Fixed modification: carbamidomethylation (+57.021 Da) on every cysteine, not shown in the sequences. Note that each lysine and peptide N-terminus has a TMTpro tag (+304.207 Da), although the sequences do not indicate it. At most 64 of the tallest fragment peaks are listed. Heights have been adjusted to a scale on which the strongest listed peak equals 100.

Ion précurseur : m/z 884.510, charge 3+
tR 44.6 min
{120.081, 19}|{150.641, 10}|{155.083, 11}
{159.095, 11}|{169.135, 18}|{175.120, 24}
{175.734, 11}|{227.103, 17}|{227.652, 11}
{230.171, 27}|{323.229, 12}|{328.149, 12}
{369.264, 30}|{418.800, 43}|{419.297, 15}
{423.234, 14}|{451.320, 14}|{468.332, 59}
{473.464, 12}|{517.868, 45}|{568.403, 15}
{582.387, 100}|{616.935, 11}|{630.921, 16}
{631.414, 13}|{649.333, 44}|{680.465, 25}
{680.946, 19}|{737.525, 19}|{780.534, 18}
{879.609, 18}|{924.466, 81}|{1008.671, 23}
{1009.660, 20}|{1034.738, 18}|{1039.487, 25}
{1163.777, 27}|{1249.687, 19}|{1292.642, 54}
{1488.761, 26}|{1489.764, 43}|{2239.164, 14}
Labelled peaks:
175.120	y1
423.234	y3
649.333	y5
924.466	y7
1039.487	y8
1292.642	y11
1488.761	y13
737.525	b1
369.264	b1++
418.800	b2++
468.332	b3++
1034.738	b4
517.868	b4++
1163.777	b5
582.387	b5++
630.921	b6++
680.465	b7++
155.083	int. GP
227.103	int. EP
120.081	Imm-F
1489.764	y13 iso1
Assignment: KVVVEPVGPVDFQPETFR
Certainty: near certain
Elemental formula: C111[13C]14H197N25[15N]4O33
Explained intensity: 70%
Bond coverage: 12 of 17
Source protein: Large ribosomal subunit protein mL37 (Mrpl37, Q921S7)
Organism: Mus musculus
Precursor neutral mass: 2650.508 Da

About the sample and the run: The sample was taken from Mus musculus. Sample details: material: medial prefrontal cortex. Protein digestion was performed with trypsin. Source instrument: Orbitrap Fusion Lumos.